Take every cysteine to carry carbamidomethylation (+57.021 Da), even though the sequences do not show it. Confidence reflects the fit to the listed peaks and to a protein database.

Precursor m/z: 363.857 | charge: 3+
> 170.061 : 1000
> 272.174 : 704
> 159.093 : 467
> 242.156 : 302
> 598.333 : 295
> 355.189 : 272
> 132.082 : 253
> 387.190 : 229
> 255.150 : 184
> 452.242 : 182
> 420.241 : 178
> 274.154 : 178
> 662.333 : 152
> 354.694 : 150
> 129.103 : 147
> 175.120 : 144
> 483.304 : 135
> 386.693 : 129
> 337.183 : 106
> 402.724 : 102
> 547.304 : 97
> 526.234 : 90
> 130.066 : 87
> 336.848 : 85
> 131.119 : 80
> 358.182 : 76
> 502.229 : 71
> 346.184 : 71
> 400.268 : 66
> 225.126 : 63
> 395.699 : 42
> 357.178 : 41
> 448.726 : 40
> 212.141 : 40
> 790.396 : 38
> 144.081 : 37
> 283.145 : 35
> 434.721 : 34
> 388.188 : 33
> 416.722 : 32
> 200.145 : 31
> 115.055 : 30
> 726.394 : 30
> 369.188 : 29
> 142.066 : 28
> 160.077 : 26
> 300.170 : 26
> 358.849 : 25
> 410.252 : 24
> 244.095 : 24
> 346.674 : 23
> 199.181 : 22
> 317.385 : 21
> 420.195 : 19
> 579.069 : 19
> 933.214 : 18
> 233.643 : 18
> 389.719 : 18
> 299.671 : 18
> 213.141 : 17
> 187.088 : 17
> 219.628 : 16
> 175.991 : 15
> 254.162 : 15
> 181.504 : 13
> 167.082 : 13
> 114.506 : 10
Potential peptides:
#1 WLQDM(+15.99)KPR | confident, 99%
Modified residues: oxidation on M5
Formula: C48H76N14O13S
Bond coverage: 7 of 7
Organism: Homo sapiens
Residues whose order the peaks leave open: none
Peak identities: 159.09: W immonium, 175.12: y1, 242.16: y4-64(2+), 254.16: y2-18, 255.15: y2-17, 272.17: y2, 274.15: y4(2+), 300.17: b2, 357.18: int LQD, 358.18: p-17(3+), 386.69: y6-18(2+), 387.19: y6-17(2+), 395.70: y6(2+), 400.27: y3, 420.24: y7-64(2+), 452.24: y7(2+), 483.30: y4-64, 526.23: b4-17, 547.30: y4, 598.33: y5-64, 662.33: y5, 726.39: y6-64, 790.40: y6

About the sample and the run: Source organism: Homo sapiens. The fragmentation method was HCD.